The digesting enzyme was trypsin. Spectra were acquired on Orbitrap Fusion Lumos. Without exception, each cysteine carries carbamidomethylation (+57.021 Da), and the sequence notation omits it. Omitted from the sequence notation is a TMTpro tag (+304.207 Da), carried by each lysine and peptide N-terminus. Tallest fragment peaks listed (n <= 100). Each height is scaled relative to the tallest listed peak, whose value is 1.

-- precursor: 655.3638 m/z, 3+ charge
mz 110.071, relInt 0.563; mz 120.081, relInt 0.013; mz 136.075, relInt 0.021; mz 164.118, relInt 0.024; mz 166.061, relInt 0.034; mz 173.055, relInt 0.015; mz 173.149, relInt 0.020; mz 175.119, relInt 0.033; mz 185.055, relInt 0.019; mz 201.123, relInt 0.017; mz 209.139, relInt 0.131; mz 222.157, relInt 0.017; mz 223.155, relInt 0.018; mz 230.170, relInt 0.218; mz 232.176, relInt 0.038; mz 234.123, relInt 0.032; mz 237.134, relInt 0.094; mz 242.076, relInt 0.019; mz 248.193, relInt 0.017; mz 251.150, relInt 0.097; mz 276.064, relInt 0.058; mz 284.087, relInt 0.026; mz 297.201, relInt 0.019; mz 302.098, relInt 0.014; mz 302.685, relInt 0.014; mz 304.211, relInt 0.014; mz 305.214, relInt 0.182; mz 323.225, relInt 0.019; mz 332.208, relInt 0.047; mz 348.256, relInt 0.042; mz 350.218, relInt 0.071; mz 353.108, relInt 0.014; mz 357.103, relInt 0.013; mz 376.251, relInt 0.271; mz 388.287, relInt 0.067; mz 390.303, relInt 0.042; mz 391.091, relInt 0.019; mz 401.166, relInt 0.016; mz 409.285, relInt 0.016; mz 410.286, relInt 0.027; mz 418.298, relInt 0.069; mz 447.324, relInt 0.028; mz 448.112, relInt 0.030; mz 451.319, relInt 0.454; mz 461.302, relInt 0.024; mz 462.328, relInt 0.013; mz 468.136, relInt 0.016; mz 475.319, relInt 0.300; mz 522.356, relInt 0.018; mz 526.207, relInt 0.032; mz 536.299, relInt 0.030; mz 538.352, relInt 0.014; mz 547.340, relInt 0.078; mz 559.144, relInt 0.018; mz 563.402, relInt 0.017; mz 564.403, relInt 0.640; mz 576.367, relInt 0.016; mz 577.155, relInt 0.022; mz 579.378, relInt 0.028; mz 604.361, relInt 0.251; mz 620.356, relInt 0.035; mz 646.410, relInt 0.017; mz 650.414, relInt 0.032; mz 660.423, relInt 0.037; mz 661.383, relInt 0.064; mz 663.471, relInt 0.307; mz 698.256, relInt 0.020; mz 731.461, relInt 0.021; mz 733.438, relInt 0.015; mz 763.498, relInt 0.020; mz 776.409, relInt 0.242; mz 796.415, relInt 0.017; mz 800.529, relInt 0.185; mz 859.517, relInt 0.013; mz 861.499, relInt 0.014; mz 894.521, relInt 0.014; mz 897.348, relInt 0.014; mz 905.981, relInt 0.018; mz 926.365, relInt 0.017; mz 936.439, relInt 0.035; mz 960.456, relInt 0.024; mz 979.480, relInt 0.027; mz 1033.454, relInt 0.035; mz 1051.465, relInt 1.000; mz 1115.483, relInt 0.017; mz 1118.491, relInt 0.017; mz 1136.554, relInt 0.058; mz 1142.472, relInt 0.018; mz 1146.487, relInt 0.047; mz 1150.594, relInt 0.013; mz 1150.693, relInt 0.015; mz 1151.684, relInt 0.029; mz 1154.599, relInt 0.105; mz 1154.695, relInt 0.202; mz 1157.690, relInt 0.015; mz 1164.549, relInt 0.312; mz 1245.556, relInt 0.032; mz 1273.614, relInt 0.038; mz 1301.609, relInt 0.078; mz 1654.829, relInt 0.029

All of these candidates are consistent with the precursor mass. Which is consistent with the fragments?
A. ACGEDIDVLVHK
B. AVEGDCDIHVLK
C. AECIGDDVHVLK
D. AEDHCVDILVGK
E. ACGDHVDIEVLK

B
Per candidate, the matched b and y ions number 4 for A, 13 for B, 7 for C, 4 for D and 5 for E.

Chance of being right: 99%
Labelled peaks:
H immonium: 110.071
internal-GD: 173.055
internal-HV-CO: 209.139
internal-IH-CO: 223.155
internal-HV: 237.134
internal-IH: 251.150
internal-DC: 276.064
internal-EGD-H2O: 284.087
internal-EGD: 302.098
intact tag: 305.214
a1: 348.256
internal-IHV: 350.218
b1: 376.251
internal-DCD: 391.091
internal-VEGD: 401.166
a2: 447.324
internal-GDCD: 448.112
y1: 451.319
b2: 475.319
internal-CDIH: 526.207
y2: 564.403
a3: 576.367
b3: 604.361
b4: 661.383
y3: 663.471
b5: 776.409
y4: 800.529
b6: 936.439
b7-H2O: 1033.454
b7: 1051.465
a8: 1136.554
b8: 1164.549
a9: 1273.614
b9: 1301.609